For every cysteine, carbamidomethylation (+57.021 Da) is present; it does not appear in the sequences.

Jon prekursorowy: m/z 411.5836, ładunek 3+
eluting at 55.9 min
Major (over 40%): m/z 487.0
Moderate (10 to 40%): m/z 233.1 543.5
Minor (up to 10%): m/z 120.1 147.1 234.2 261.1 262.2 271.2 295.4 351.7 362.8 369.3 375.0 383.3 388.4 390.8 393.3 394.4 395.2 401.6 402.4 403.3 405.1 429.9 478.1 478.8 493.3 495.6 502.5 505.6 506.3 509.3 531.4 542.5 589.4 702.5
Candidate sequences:
1. FINGVLSNIKK (confidence 0.99)
Molecular formula: C57H97N15O15; Bonds covered: 5 of 10; Organism: Staphylococcus aureus; Order not shown by the fragments: G4-V5, S7-K11
Identified fragments: 233.1 a2, 261.1 b2, 429.9 y8++, 478.1 y9-H2O++, 487.0 y9++, 543.5 y10++, 589.4 y5, 702.5 y6

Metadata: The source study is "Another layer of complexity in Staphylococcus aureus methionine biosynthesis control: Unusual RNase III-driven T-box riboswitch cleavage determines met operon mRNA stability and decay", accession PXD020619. Species: Staphylococcus aureus subsp. aureus str. Newman. Proteins were cut into peptides with trypsin. Fragment ions were generated by CID. Fragment tolerance: 0.5 m/z.